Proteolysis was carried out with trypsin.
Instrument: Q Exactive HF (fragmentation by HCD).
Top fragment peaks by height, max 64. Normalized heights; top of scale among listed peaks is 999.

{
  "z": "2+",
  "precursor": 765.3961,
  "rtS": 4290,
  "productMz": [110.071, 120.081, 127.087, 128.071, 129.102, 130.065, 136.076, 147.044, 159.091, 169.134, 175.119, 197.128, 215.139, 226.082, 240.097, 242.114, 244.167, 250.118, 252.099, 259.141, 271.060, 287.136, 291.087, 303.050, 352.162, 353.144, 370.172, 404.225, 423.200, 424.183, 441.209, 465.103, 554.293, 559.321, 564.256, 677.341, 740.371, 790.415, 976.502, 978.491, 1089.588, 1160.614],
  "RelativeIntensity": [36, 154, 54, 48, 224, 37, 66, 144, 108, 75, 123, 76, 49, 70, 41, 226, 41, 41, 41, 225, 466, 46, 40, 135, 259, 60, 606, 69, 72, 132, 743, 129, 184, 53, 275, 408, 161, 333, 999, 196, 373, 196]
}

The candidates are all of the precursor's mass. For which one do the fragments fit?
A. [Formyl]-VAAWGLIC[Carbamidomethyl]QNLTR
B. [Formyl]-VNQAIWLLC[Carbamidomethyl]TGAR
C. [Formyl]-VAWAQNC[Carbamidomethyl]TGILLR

B, which is [Formyl]-VNQAIWLLC[Carbamidomethyl]TGAR. b and y ions matched: 2 for A, 13 for B and 2 for C.

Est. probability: 85%
Matched peaks: [(175.119, "y1"), (404.225, "y4"), (564.256, "y5"), (677.341, "y6"), (976.502, "y8"), (1089.588, "y9"), (1160.614, "y10"), (128.071, "b1"), (242.114, "b2"), (370.172, "b3"), (441.209, "b4"), (554.293, "b5"), (740.371, "b6"), (352.162, "b3-H2O"), (353.144, "b3-NH3"), (423.200, "b4-H2O"), (424.183, "b4-NH3"), (159.091, "immonium W")]